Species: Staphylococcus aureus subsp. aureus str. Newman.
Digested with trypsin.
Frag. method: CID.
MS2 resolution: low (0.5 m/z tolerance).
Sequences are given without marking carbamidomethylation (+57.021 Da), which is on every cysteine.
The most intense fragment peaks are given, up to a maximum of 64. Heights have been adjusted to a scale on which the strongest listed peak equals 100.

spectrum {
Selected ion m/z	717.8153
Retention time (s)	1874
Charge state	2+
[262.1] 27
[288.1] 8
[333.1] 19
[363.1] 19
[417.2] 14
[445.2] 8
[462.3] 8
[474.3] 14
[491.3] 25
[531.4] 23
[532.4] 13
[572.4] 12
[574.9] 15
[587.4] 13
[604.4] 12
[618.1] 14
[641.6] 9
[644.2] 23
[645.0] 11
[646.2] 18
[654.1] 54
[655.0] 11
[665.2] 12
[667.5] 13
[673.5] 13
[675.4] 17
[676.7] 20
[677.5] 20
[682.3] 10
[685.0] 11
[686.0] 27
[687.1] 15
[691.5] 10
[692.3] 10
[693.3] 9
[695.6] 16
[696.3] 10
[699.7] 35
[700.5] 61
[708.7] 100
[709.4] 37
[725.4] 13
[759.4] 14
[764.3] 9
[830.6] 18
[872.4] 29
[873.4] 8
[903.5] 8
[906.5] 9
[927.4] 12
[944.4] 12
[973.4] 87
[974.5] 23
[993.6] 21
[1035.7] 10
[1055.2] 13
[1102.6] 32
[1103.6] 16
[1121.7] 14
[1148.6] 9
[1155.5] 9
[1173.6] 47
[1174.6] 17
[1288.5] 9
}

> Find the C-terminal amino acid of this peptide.
Residue: lysine (K).

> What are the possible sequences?
1. FNAETM[Oxidation]AYQTDK - 0.99

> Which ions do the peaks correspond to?
mz,ion
363.1,y3
491.3,y4
725.4,y6
872.4,y7
973.4,y8
1102.6,y9
1173.6,y10
587.4,y10^2+
333.1,b3
462.3,b4
944.4,b8
1288.5,b11
445.2,b4-NH3
692.3,b6-H2O
764.3,b7-NH3
927.4,b8-NH3
682.3,a6
262.1,b2 or y2
1155.5,b10-H2O or y10-H2O
708.7,prec-H2O^2+
873.4,y7 iso1
974.5,y8 iso1
1103.6,y9 iso1
1174.6,y10 iso1

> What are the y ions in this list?
y3, y4, y6, y7, y8, y9 and y10.

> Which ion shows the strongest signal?
Peak m/z 708.7 -> prec-H2O^2+: the whole peptide after loss of water.